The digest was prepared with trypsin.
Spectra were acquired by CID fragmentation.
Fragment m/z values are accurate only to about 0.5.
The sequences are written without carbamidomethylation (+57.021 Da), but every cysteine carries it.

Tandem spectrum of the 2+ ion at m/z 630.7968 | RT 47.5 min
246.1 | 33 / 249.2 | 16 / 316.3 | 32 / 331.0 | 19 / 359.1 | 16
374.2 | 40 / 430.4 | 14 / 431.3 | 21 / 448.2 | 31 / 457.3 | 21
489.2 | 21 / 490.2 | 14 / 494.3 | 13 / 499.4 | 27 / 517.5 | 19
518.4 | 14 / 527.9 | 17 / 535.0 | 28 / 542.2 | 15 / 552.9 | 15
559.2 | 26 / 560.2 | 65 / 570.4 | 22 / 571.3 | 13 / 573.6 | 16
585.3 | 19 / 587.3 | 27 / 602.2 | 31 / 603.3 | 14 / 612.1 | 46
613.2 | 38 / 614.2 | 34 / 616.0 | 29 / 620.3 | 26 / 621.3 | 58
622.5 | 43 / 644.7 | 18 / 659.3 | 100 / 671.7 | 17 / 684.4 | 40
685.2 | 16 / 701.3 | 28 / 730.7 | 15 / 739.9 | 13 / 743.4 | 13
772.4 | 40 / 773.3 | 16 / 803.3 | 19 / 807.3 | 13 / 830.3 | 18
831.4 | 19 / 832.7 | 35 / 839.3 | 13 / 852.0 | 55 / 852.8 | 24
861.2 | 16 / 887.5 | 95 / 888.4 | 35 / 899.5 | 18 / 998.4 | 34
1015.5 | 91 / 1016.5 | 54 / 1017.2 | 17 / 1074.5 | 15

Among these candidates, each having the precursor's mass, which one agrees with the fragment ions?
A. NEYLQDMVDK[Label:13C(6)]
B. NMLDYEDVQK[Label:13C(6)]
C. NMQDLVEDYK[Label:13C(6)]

Answer C: NMQDLVEDYK[Label:13C(6)]. Matching b and y ions: 3 for A, 4 for B and 14 for C.

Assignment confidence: confident, 99%
What each peak is: y5 (659.3), y7 (887.5), y8 (1015.5), y4 (560.2), y8 M+1 (1016.5), b3 (374.2), y6 (772.4), y7 M+1 (888.4), b2 (246.1), y2 (316.3), b5 (602.2), b6 (701.3), y3 (431.3), b4 (489.2), b5-NH3 (585.3), b7 (830.3), y6 M+1 (773.3), b5 M+1 (603.3)